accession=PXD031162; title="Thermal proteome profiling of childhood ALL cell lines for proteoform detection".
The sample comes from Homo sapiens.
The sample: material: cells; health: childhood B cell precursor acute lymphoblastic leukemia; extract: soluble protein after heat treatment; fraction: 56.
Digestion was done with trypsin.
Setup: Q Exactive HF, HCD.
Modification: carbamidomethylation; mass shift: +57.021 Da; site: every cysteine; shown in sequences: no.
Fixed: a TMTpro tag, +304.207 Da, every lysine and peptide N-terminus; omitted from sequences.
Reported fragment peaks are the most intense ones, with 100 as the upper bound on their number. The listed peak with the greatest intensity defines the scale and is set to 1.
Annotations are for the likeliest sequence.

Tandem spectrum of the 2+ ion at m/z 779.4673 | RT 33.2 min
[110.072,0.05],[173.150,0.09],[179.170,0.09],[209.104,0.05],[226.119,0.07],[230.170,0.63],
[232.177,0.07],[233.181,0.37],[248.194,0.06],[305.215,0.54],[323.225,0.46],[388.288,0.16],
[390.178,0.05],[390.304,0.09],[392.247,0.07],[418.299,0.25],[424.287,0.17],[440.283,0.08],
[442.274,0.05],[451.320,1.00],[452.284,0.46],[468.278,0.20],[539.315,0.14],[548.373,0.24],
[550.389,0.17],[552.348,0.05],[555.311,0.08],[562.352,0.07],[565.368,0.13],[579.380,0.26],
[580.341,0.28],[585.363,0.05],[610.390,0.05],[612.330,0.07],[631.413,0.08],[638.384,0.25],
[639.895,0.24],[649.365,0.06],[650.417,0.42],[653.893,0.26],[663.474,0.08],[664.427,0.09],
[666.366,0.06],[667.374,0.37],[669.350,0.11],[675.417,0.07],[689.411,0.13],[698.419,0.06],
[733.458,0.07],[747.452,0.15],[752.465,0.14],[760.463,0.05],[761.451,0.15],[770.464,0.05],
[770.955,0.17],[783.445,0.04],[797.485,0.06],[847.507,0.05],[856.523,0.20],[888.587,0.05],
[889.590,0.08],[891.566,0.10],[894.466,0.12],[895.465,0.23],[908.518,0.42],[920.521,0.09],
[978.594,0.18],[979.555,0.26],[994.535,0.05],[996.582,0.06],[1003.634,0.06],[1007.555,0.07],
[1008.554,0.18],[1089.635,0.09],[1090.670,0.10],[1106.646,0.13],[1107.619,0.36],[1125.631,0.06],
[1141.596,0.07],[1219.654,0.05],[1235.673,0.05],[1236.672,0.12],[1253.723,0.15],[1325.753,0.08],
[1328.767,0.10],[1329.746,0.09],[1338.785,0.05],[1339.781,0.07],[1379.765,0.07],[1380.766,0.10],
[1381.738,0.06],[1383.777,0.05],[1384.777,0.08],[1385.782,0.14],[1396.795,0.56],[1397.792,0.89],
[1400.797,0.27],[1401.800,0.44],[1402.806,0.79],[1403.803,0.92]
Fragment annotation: {"y1": 451.320, "cleaved tag": 305.215, "b1": 452.284, "b5": 908.518, "y3": 650.417, "b3": 667.374, "b7": 1107.619, "b2": 580.341, "b6": 979.555, "y2": 579.380, "y6": 978.594, "a1": 424.287, "parent-NH3++": 770.955, "y4-NH3": 761.451, "y7": 1106.646, "y5": 891.566, "y2-NH3": 562.352, "b3-H2O": 649.365, "y4-H2O": 760.463, "parent-H2O++": 770.464, "a2": 552.348}
Rank 1: FQSIQAQK (confident, 99%)
Mods: only the fixed ones
Chemical formula: C58[13C]14H118N14[15N]4O19
Calculated monoisotopic mass: 1556.9172 Da
Precursor mass error: +1.8 ppm
Matched intensity: 31%
Protein match: Lys-63-specific deubiquitinase BRCC36 (BRCC3, P46736)
Protein positions: 173-180
Precursor neutral mass: 1556.920 Da